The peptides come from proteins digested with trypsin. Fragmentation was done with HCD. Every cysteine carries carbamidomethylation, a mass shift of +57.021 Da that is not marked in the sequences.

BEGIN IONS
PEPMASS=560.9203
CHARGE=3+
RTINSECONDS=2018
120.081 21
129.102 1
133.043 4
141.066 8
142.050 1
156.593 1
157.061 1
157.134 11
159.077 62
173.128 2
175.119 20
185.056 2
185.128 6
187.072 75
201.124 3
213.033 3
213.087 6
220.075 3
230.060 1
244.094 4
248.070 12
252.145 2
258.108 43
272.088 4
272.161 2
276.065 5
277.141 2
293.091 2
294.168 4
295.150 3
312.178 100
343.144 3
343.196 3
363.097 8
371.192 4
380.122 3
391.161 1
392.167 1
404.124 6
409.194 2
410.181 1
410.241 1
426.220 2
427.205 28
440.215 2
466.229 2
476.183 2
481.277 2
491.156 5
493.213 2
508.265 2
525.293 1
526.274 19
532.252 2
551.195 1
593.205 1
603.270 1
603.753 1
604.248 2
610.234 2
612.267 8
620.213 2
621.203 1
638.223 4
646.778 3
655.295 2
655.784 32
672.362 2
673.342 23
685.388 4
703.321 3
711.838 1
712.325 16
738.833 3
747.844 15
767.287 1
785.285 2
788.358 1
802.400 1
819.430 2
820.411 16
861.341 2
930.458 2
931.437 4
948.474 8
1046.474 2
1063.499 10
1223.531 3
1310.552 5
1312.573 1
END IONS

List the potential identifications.
DAALSCDQFFVN[+0.9840]HR
Conf.: 99%

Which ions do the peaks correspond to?
m/z 175.12: y1
m/z 312.18: y2
m/z 156.59: y2^2+
m/z 427.21: y3
m/z 526.27: y4
m/z 673.34: y5
m/z 820.41: y6
m/z 948.47: y7
m/z 1063.50: y8
m/z 532.25: y8^2+
m/z 1223.53: y9
m/z 612.27: y9^2+
m/z 1310.55: y10
m/z 655.78: y10^2+
m/z 712.33: y11^2+
m/z 747.84: y12^2+
m/z 187.07: b2
m/z 258.11: b3
m/z 371.19: b4
m/z 861.34: b8
m/z 294.17: y2-18
m/z 295.15: y2-17
m/z 409.19: y3-18
m/z 410.18: y3-17
m/z 508.27: y4-18
m/z 931.44: y7-17
m/z 466.23: y7-17^2+
m/z 1046.47: y8-17
m/z 603.75: y9-17^2+
m/z 646.78: y10-18^2+
m/z 703.32: y11-18^2+
m/z 738.83: y12-18^2+
m/z 440.22: b5-18
m/z 159.08: a2
m/z 343.20: a4
m/z 157.13: AL-28 internal
m/z 173.13: LS-28 internal
m/z 185.13: AL internal
m/z 201.12: LS internal
m/z 220.08: SC-28 internal
m/z 230.06: SC-18 internal
m/z 244.09: DQ internal
m/z 248.07: SC internal
m/z 272.16: ALS internal
m/z 276.07: CD internal
m/z 363.10: SCD internal
m/z 391.16: DQF internal
m/z 404.12: CDQ internal
m/z 476.18: LSCD internal
m/z 491.16: SCDQ internal
m/z 551.20: CDQF internal
m/z 120.08: imm. F
m/z 133.04: imm. C(cam)

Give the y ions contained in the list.
y1, y2, y3, y4, y5, y6, y7, y8, y9, y10, y11 and y12.

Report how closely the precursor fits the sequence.
theoretical_mz=560.9193; error=+1.7 ppm.

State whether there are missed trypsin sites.
None were missed.